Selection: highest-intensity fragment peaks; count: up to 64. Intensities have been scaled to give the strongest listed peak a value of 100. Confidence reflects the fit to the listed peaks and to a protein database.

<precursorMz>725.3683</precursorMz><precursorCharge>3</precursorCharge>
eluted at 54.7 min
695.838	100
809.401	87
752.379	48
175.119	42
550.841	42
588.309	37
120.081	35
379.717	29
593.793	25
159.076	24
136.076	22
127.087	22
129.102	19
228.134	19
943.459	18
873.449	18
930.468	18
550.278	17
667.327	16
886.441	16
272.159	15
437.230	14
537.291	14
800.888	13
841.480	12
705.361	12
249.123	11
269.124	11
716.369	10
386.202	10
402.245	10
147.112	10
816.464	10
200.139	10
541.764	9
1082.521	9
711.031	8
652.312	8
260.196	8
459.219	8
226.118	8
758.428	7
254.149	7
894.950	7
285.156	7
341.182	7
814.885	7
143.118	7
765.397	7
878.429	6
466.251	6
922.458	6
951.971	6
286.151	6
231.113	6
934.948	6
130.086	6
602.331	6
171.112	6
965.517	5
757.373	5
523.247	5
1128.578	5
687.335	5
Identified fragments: [(120.081, "imm(F)"), (143.118, "GL-CO internal"), (159.076, "b2"), (171.112, "GL internal"), (175.119, "y1"), (200.139, "LN-CO internal"), (228.134, "LN internal"), (254.149, "b3-H2O"), (272.159, "b3"), (285.156, "GLN internal"), (286.151, "NK(carb) internal"), (379.717, "y6++"), (386.202, "b4"), (402.245, "y3"), (437.230, "y7++"), (541.764, "y9-NH3++"), (550.278, "y9++"), (593.793, "y10++"), (667.327, "y11++"), (695.838, "y12++"), (752.379, "y13++"), (758.428, "y6"), (800.888, "y14-NH3++"), (809.401, "y14++"), (873.449, "y7"), (886.441, "y15-NH3++"), (894.950, "y15++"), (934.948, "b17-H2O++"), (943.459, "y16-NH3++"), (951.971, "y16++"), (1082.521, "y9-NH3")]
Putative IDs:
- TGLNK(carb)NLGFSPEDRAENIR [90%]
Modifications: carbamylation on K5; Calculated mass: 2173.0876 Da; Share of listed intensity explained: 63%; Backbone bonds with an ion: 13 of 18; From protein: Bifunctional 3'-phosphoadenosine 5'-phosphosulfate synthase (PTSG_04127, F2U6N6); Organism: Salpingoeca rosetta; Neutral mass: 2173.083 Da; Order taken from the database: T1-G2, P11-E12, R14-E16, N17-I18

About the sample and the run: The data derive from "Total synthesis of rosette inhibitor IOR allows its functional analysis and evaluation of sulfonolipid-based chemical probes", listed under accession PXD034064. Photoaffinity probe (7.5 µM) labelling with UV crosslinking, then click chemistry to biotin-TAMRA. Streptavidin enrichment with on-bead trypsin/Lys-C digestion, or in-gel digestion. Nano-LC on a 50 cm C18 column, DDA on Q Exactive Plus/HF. Protease: trypsin.